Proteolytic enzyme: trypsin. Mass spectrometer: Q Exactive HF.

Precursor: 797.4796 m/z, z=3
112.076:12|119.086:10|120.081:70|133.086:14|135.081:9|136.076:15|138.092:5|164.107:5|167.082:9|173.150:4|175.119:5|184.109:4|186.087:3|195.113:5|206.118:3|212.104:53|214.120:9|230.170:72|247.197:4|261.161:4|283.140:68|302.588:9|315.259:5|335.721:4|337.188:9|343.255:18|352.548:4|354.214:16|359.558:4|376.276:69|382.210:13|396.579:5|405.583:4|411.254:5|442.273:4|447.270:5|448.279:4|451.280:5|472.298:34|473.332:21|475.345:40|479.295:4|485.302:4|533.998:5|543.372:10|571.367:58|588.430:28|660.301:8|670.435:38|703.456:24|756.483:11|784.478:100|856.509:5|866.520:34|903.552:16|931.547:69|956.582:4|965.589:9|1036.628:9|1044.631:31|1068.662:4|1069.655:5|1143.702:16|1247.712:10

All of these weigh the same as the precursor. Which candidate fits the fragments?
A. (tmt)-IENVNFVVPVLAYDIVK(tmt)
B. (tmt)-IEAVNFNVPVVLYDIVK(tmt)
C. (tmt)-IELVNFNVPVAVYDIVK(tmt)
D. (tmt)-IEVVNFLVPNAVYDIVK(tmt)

D: (tmt)-IEVVNFLVPNAVYDIVK(tmt).

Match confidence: confident, 99%
Peak assignments: 120.081 is imm. F, 136.076 is imm. Y, 184.109 is internal PN-CO, 186.087 is internal NA, 212.104 is internal PN, 214.120 is internal VN, 230.170 is cleaved tag, 261.161 is internal FL, 283.140 is internal PNA, 315.259 is a1, 343.255 is b1, 376.276 is y1, 382.210 is internal VPNA, 472.298 is b2, 475.345 is y2, 543.372 is a3, 571.367 is b3, 588.430 is y3, 660.301 is internal PNAVYD, 670.435 is b4, 703.456 is y4, 756.483 is a5, 784.478 is b5, 866.520 is y5, 903.552 is a6, 931.547 is b6, 965.589 is y6, 1036.628 is y7, 1044.631 is b7, 1143.702 is b8, 1247.712 is y9